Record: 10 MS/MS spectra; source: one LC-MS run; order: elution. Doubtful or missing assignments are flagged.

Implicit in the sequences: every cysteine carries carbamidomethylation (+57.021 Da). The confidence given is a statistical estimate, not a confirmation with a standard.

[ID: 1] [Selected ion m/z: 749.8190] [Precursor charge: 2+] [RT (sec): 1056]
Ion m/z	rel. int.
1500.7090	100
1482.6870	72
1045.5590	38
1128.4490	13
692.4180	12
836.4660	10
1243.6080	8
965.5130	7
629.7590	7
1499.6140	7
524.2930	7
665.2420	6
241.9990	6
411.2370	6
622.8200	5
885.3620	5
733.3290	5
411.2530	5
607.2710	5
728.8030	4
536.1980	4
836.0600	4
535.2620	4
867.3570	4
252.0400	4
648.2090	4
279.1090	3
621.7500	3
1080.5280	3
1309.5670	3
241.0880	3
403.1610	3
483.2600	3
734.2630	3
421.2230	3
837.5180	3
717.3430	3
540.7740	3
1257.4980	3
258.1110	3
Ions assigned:
| m/z | ion |
|---|---|
| 1128.4490 | y9 |
| 885.3620 | y7 |
| 607.2710 | y5 |
| 867.3570 | y7-H2O |
Match: EIQN(+0.98)QYDEMEAK, 45% or EIQNQ(+0.98)YDEMEAK, 20%

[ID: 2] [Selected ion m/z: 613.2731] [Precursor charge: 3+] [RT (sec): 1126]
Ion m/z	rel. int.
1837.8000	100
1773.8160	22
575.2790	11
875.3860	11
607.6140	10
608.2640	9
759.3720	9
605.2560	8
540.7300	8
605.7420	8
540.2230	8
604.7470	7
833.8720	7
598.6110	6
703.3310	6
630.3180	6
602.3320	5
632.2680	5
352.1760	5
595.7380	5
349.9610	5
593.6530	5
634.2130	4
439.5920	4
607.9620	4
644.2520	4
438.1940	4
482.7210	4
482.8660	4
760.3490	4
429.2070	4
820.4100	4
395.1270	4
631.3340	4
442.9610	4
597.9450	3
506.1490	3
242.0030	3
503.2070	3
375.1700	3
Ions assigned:
| m/z | ion |
|---|---|
| 1837.8000 | prec |
| 575.2790 | y5 |
| 875.3860 | y8 |
| 759.3720 | b7 |
| 540.7300 | y10^2 iso1 |
| 540.2230 | y10^2 |
| 604.7470 | y11^2 |
| 703.3310 | y6 |
| 630.3180 | b6 |
| 602.3320 | a6 |
| 632.2680 | b12^2 |
| 352.1760 | y6^2 |
| 595.7380 | y11-H2O^2 |
| 438.1940 | y8^2 |
| 760.3490 | y7 |
| 503.2070 | y9-NH3^2 |
| 375.1700 | int(MKD) |
Match: AMKDAIEGM(+15.99)N(+0.98)GQDLDGR, 85%
Matched intensity: 60%

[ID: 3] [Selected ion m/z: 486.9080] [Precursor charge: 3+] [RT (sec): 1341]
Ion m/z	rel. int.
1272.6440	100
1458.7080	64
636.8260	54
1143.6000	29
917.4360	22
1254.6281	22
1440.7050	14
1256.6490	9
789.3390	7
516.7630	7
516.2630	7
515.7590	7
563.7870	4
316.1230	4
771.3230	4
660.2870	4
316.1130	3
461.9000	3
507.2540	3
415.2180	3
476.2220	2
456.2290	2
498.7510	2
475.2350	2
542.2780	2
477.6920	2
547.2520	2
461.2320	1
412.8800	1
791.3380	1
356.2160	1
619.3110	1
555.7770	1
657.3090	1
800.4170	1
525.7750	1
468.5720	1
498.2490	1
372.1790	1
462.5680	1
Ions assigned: -
Match: unassigned

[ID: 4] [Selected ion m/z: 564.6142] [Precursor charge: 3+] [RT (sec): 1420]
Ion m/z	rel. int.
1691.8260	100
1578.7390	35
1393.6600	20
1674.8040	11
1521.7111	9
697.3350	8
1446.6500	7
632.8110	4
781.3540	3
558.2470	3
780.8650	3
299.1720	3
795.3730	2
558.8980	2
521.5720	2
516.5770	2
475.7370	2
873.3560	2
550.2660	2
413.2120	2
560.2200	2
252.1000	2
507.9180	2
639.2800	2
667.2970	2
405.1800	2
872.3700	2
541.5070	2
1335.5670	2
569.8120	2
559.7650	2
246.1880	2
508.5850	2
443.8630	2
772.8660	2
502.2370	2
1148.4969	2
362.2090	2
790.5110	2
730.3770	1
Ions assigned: -
Match: none found

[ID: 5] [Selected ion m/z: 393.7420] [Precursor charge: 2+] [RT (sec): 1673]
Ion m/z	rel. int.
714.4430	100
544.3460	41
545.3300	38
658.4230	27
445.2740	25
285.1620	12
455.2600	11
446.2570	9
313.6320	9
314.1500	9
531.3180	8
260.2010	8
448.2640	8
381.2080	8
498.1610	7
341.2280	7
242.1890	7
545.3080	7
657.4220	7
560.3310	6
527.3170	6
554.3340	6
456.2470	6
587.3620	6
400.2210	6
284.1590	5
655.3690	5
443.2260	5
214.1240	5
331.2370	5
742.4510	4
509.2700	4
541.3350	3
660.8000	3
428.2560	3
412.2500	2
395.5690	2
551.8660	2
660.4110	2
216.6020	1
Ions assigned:
| m/z | ion |
|---|---|
| 545.3300 | y5 |
| 658.4230 | y6 |
| 446.2570 | y4 |
| 260.2010 | y2 |
| 242.1890 | y2-H2O |
| 456.2470 | b5 |
| 331.2370 | y3 |
| 509.2700 | b6-H2O |
| 428.2560 | y4-H2O |
Match: AGLVN(+0.98)ALK, 50% or AGLVNALK with an M+1 precursor, 30%

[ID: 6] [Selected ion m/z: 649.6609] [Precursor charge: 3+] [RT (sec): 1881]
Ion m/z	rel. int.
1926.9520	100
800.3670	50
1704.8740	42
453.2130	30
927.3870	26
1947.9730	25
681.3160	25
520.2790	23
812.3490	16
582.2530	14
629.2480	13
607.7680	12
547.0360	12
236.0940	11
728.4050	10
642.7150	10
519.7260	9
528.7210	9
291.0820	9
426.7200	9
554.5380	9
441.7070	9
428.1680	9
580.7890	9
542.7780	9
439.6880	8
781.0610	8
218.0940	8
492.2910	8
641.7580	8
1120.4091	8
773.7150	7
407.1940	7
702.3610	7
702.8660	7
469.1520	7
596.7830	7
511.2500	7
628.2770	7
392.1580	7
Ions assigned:
| m/z | ion |
|---|---|
| 1704.8740 | y15 |
| 520.2790 | y4 |
| 580.7890 | y10^2 |
| 407.1940 | y3 |
| 702.3610 | y12^2 |
| 702.8660 | y12^2 iso1 |
Match: QNTTVDKP(+15.99)EDAIVIEMK, 35%

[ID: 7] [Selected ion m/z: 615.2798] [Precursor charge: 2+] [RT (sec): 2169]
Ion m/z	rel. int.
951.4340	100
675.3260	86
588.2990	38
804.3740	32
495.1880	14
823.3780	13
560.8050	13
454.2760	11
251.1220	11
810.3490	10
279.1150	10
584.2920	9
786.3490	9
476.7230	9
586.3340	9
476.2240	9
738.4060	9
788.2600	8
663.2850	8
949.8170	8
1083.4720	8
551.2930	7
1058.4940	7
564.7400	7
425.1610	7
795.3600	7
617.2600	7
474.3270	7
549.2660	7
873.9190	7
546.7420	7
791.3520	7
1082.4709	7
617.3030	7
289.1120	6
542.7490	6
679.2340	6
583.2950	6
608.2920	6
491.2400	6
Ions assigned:
| m/z | ion |
|---|---|
| 951.4340 | y8 |
| 675.3260 | y6 |
| 588.2990 | y5 |
| 804.3740 | y7 |
| 495.1880 | int(MFES) |
| 251.1220 | a2 |
| 279.1150 | b2 |
| 786.3490 | y7-H2O |
| 476.7230 | y8^2 iso1 |
| 476.2240 | y8^2 |
| 1083.4720 | y9 iso1 |
| 1082.4709 | y9 |
| 491.2400 | y4 |
Match: FMFESPTQDK, 99%
Matched intensity: 61%

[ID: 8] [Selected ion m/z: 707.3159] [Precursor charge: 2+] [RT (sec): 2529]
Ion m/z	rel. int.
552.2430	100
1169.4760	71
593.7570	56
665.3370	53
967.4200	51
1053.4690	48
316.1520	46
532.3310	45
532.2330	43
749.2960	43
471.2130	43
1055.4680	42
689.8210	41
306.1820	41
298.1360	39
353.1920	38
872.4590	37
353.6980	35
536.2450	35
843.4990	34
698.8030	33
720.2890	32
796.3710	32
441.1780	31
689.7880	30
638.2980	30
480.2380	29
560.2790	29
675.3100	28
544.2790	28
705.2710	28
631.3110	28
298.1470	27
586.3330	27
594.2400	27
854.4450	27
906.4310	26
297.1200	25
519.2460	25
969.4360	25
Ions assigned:
| m/z | ion |
|---|---|
| 552.2430 | y5 |
| 665.3370 | y6 |
| 967.4200 | y9 |
| 316.1520 | b3 |
| 749.2960 | b7 |
| 298.1360 | b3-H2O |
| 698.8030 | prec-NH3^2 |
| 675.3100 | prec-CH4SO^2 |
Match: N(+0.98)LSMGMNLGNM(+15.99)SK, 55%

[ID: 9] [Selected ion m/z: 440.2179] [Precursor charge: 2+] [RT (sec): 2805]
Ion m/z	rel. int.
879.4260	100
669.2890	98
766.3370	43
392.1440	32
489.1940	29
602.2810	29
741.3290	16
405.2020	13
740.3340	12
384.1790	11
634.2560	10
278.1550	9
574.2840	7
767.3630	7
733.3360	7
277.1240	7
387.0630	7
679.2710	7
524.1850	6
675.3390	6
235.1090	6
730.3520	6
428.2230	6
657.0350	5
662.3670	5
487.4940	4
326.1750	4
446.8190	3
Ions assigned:
| m/z | ion |
|---|---|
| 669.2890 | y5 |
| 602.2810 | b5 |
| 740.3340 | y6 |
| 278.1550 | y2 |
| 733.3360 | b6 |
| 326.1750 | b3 |
Match: (+26.02)-IADFEMK, 85%
Matched intensity: 32%

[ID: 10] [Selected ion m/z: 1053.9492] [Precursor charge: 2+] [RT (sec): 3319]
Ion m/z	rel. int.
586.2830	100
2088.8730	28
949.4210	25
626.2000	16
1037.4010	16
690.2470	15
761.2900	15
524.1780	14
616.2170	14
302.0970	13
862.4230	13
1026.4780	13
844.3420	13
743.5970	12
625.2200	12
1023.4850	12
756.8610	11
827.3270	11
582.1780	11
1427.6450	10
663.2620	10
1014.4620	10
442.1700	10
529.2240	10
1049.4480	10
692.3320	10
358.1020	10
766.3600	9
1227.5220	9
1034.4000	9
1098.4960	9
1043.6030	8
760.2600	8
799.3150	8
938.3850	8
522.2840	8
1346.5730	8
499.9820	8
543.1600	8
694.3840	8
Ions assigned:
| m/z | ion |
|---|---|
| 761.2900 | b8 |
| 302.0970 | b3 |
| 844.3420 | b9-H2O |
| 1427.6450 | y12-H2O |
| 1227.5220 | y10-H2O |
| 1098.4960 | y9 |
| 1346.5730 | y11 |
| 543.1600 | b6-H2O |
Match: ADDGSDTVTFM(+15.99)FESPTQDK, 35%

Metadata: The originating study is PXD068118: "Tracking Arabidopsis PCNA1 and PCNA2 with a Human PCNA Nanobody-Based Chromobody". The biological material was derived from Arabidopsis thaliana. Cleaved with trypsin. What were the spectra measured on? timsTOF Pro 2.